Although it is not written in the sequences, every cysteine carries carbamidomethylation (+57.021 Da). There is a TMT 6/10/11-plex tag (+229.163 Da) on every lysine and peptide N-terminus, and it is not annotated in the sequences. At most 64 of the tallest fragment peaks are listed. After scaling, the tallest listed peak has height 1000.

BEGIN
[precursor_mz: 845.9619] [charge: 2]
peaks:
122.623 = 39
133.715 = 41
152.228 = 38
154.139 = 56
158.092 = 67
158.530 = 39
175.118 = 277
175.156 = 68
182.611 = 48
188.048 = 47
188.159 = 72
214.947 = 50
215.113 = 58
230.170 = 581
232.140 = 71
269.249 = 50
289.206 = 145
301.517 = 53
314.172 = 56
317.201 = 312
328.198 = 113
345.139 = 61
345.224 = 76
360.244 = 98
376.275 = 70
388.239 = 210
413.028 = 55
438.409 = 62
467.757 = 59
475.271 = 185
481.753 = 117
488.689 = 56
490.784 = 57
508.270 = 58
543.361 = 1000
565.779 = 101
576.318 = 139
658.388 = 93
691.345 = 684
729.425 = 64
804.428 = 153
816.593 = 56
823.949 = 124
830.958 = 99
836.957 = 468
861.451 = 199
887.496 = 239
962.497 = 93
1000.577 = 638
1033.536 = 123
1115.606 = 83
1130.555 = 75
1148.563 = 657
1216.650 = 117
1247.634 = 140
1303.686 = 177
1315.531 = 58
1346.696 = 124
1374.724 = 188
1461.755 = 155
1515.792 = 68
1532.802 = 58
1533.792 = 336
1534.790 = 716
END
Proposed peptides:
1) SASTDLGTADVVLGR: 0.99
PTMs: only the fixed ones
Formula: C68[13C]4H124N19[15N]O26
Theoretical neutral mass: 1689.9100 Da
Precursor error: -0.5 ppm
Matched intensity: 73%
Cleavages seen: 14 of 14
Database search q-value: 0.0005
Source protein: R3H domain-containing protein 2 (R3hdm2, Q80TM6)
Residues: 921-935
Stretches of unproven order: none
Peak labels: y1-NH3 = 158.092 | y1 = 175.118 | y2-NH3 = 215.113 | intact tag = 230.170 | y2 = 232.140 | a1 = 289.206 | internal DVV = 314.172 | b1 = 317.201 | y3-NH3 = 328.198 | internal GTAD = 345.139 | y3 = 345.224 | a2 = 360.244 | b2 = 388.239 | b3 = 475.271 | y5 = 543.361 | b4 = 576.318 | y6 = 658.388 | b5 = 691.345 | y7 = 729.425 | b6 = 804.428 | precursor-H2O^2+ = 836.957 | b7 = 861.451 | y9 = 887.496 | b8 = 962.497 | y10 = 1000.577 | b9 = 1033.536 | y11 = 1115.606 | b10-H2O = 1130.555 | b10 = 1148.563 | y12 = 1216.650 | b11 = 1247.634 | y13 = 1303.686 | b12 = 1346.696 | y14 = 1374.724

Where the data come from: The sample was prepared from Mus musculus. Recorded for this sample: strain: C57BL/6J; genotype: wild type. Enzymatic digestion was performed using trypsin. The mass spectrometer was Orbitrap Fusion Lumos.